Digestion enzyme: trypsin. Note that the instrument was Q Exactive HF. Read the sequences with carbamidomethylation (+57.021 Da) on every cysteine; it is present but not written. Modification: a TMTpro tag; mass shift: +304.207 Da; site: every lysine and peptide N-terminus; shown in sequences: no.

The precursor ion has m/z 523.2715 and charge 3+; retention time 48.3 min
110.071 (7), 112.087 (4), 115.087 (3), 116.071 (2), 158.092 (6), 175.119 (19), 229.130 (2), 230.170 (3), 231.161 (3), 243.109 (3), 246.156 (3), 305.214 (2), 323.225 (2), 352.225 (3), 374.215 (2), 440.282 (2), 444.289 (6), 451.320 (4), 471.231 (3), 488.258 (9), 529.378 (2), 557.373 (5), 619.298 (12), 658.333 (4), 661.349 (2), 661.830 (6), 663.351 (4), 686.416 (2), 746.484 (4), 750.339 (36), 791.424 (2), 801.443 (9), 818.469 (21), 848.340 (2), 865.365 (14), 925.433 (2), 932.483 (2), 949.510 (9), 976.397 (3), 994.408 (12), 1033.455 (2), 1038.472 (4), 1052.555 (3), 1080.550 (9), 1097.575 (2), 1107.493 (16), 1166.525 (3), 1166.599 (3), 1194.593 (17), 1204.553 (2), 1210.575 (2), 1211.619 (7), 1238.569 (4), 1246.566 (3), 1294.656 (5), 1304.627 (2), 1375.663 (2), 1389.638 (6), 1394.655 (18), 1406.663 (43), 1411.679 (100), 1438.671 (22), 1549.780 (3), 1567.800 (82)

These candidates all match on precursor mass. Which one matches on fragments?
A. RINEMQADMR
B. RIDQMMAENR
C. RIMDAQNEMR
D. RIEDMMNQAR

Answer: D, RIEDMMNQAR.

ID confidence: very high
Annotation:
175.119 y(1)
246.156 y(2)
374.215 y(3)
488.258 y(4)
619.298 y(5)
750.339 y(6)
865.365 y(7)
994.408 y(8)
1107.493 y(9)
231.161 b(1)++
352.225 b(3)++
818.469 b(4)
949.510 b(5)
1080.550 b(6)
1194.593 b(7)
661.830 b(8)++
158.092 y(1)-NH3
229.130 y(2)-NH3
471.231 y(4)-NH3
848.340 y(7)-NH3
976.397 y(8)-H2O
557.373 b(2)-NH3
686.416 b(3)-NH3
801.443 b(4)-NH3
932.483 b(5)-NH3
1052.555 a(6)
1166.599 a(7)
1567.800 precursor
112.087 imm R-NH3
305.214 tag ion